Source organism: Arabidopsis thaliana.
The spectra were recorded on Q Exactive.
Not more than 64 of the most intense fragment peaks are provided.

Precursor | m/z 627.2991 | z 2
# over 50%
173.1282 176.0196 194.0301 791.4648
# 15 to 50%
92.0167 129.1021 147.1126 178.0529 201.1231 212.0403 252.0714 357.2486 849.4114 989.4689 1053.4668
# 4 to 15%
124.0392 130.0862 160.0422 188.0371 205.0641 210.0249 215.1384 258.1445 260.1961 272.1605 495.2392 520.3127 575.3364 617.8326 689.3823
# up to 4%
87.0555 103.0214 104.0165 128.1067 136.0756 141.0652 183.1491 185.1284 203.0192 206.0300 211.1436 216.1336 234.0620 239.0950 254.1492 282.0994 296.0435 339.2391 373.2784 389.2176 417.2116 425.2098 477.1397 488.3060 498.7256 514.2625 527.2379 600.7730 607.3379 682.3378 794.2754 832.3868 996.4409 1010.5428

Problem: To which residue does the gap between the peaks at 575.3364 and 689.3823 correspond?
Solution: Taking the difference yields 114.0459, in agreement with asparagine (N), residue mass 114.0429.

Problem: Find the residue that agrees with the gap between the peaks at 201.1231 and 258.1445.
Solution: Gap: 57.0214 | Match: glycine (G) | Residue mass: 57.0215

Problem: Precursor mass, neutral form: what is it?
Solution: First m/z − 1.00728, then × 2: 1252.584 Da.

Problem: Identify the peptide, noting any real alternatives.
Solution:
1) SIGM[Oxidation]C[Carbamidomethyl]NSDILK [firm, 99%]

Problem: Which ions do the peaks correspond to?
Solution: 87.06 [N immonium] | 129.10 [y(1)-H2O] | 130.09 [y(1)-NH3] | 147.11 [y(1)] | 173.13 [a(2)] | 201.12 [b(2)] | 258.14 [b(3)] | 260.20 [y(2)] | 373.28 [y(3)] | 425.21 [y(7) 2+] | 477.14 [int. C[Carbamidomethyl]NSD] | 488.31 [y(4)] | 495.24 [y(9)-CH4SO 2+] | 498.73 [y(8) 2+] | 527.24 [y(9) 2+] | 575.34 [y(5)] | 689.38 [y(6)] | 832.39 [y(7)-NH3] | 849.41 [y(7)] | 989.47 [y(9)-CH4SO] | 996.44 [y(8)] | 1053.47 [y(9)]

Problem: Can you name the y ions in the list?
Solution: y1, y2, y3, y4, y5, y6, y7, y8 and y9.

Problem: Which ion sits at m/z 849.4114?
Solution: That's y(7) at m/z 849.4114, in other words the last 7 residues (CNSDILK), charge 1+.